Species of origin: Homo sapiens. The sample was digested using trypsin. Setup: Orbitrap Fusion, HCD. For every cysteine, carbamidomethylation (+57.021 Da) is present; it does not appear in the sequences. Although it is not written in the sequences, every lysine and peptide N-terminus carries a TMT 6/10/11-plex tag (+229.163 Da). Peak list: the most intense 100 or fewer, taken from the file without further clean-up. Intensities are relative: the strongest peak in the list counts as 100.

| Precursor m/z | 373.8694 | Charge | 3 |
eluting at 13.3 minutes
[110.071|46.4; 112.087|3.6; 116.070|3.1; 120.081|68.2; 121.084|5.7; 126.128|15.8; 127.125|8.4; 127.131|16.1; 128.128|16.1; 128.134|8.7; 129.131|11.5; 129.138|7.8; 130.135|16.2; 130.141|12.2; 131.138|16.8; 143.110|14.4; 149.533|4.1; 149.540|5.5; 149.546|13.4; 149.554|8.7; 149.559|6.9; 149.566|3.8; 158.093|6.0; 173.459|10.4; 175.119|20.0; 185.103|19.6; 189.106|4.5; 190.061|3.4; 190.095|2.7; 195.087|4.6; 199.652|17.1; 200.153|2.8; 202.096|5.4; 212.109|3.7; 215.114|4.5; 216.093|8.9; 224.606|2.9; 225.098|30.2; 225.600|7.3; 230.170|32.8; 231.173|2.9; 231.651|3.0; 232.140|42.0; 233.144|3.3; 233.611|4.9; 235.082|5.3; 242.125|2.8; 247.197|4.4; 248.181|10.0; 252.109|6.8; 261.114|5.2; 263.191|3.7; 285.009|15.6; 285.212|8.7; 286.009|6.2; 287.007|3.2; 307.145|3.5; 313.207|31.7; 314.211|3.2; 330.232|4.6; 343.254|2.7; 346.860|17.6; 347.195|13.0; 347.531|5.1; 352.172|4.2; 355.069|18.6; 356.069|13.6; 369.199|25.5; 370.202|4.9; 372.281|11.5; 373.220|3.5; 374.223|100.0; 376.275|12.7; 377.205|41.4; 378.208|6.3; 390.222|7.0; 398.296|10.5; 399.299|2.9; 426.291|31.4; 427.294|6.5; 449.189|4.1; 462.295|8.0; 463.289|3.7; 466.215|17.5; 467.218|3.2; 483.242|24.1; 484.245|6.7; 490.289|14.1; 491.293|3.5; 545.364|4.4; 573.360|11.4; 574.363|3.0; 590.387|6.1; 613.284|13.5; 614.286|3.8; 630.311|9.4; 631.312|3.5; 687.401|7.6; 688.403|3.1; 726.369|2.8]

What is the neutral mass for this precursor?
1118.586 Da, where the mass equals 3 times (m/z − 1.00728).

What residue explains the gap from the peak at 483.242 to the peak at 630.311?
Between the peaks lies a gap of 147.069, matching phenylalanine (F), for which the residue mass is 147.068.

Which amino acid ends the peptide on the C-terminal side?
Arginine, R.

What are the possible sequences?
M(+15.99)IFNHGR
Confidence in the match: secure

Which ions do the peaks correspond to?
110.071 (H immonium); 112.087 (R-NH3 immonium); 120.081 (F immonium); 121.084 (F immonium M+1); 126.128 (tag reporter); 127.125 (tag reporter); 127.131 (tag reporter); 128.128 (tag reporter); 128.134 (tag reporter); 129.131 (tag reporter); 129.138 (tag reporter); 130.135 (tag reporter); 130.141 (tag reporter); 131.138 (tag reporter); 158.093 (y1-NH3); 175.119 (y1); 185.103 (y3++); 195.087 (int. HG); 215.114 (y2-NH3); 230.170 (whole tag); 231.173 (whole tag M+1); 232.140 (y2); 233.144 (y2 M+1); 233.611 (y4-NH3++); 242.125 (y4++); 252.109 (int. NH); 307.145 (y5-NH3++); 352.172 (y3-NH3); 369.199 (y3); 370.202 (y3 M+1); 377.205 (b1); 378.208 (b1 M+1); 426.291 (b2-CH4SO); 427.294 (b2-CH4SO M+1); 462.295 (a2); 466.215 (y4-NH3); 467.218 (y4-NH3 M+1); 483.242 (y4); 484.245 (y4 M+1); 490.289 (b2); 491.293 (b2 M+1); 573.360 (b3-CH4SO); 574.363 (b3-CH4SO M+1); 613.284 (y5-NH3); 614.286 (y5-NH3 M+1); 630.311 (y5); 631.312 (y5 M+1); 687.401 (b4-CH4SO); 688.403 (b4-CH4SO M+1); 726.369 (y6-NH3)